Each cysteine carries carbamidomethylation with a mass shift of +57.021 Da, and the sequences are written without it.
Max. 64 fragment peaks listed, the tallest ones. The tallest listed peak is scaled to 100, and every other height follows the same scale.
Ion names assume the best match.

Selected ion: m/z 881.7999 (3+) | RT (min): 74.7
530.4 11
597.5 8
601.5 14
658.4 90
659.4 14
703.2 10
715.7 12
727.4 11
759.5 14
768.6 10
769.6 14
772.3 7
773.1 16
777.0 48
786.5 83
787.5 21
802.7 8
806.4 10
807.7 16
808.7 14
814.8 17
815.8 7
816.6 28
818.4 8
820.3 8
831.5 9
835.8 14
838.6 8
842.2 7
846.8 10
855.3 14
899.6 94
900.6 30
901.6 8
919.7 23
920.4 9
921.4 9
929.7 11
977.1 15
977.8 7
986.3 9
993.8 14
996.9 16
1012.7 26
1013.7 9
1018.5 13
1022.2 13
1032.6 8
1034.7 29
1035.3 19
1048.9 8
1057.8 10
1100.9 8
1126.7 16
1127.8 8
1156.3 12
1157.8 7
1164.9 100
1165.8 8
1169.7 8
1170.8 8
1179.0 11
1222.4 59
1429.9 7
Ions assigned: 1164.9: y20 2+ | 899.6: y8 | 658.4: y6 | 786.5: y7 | 1222.4: y21 2+ | 777.0: y20 3+ | 900.6: y8 iso1 | 1034.7: y18 2+ | 816.6: b14 2+ | 1012.7: y9 | 919.7: y16 2+ | 787.5: y7 iso1 | 1126.7: y10 | 977.1: y17 2+ | 993.8: b17 2+ | 601.5: y5 | 759.5: b13 2+ | 659.4: y6 iso1 | 1018.5: b9 | 1022.2: b18 2+ | 530.4: y4 | 1179.0: b21 2+ | 929.7: b16 2+ | 703.2: b12 2+ | 806.4: b7 | 1057.8: b19 2+ | 1013.7: y9 iso1 | 1127.8: y10 iso1 | 1169.7: b21-H2O 2+
Candidates, best first:
#1 VTDPYN[Deamidated]DLVKEELNIIQGALELR | strong, 95%
Modified residues: deamidation on N6 | Precursor mass error: -0.9 ppm | Cleavages seen: 15 of 22 | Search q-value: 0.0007 | Neutral mass: 2642.378 Da

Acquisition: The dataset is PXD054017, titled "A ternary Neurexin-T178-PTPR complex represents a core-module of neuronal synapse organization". The study covers Mus musculus and Rattus norvegicus. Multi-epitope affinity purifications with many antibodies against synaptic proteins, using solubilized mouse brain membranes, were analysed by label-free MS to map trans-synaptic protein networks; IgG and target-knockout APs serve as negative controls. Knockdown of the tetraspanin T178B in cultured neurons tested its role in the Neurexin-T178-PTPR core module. Conditions of this sample: material: brain membrane fraction; genotype: NRX3 knockout; treatment: affinity purification with anti-NRX3; method: Orbitrap Elite, CID top10. enzyme=trypsin. MS/MS fragmentation: CID. MS2 resolution: low (0.5 m/z tolerance).